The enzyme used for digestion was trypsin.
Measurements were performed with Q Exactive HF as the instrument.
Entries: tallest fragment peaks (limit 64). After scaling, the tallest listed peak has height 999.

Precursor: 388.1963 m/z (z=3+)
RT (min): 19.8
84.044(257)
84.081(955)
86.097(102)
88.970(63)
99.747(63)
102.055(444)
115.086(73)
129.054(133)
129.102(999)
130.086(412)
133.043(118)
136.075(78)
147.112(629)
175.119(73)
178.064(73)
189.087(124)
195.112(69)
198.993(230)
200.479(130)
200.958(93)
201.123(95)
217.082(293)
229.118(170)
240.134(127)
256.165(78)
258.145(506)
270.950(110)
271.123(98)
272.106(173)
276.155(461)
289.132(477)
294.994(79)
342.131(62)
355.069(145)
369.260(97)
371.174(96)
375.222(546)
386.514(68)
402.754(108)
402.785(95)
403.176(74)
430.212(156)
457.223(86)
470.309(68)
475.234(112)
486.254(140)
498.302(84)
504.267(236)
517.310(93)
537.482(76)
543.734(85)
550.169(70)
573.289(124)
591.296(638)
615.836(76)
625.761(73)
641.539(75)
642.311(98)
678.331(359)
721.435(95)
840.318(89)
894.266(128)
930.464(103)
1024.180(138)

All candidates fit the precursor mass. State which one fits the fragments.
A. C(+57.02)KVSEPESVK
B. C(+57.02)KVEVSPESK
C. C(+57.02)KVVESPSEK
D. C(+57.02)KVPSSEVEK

Option D. Matched b and y ions stand at 3 for A, 2 for B, 3 for C and 7 for D.

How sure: 99%
Peak assignments: 84.044 -> Imm-E-H2O; 84.081 -> Imm-K-NH3; 102.055 -> Imm-E; 129.102 -> y1-H2O; 130.086 -> y1-NH3; 133.043 -> a1; 147.112 -> y1; 189.087 -> internal SE-CO; 201.123 -> internal EV-CO; 217.082 -> internal SE; 229.118 -> internal EV; 258.145 -> y2-H2O; 271.123 -> b2-H2O; 272.106 -> b2-NH3; 276.155 -> y2; 289.132 -> b2; 371.174 -> b3-NH3; 375.222 -> y3; 486.254 -> y4-H2O; 504.267 -> y4; 573.289 -> y5-H2O; 591.296 -> y5; 678.331 -> y6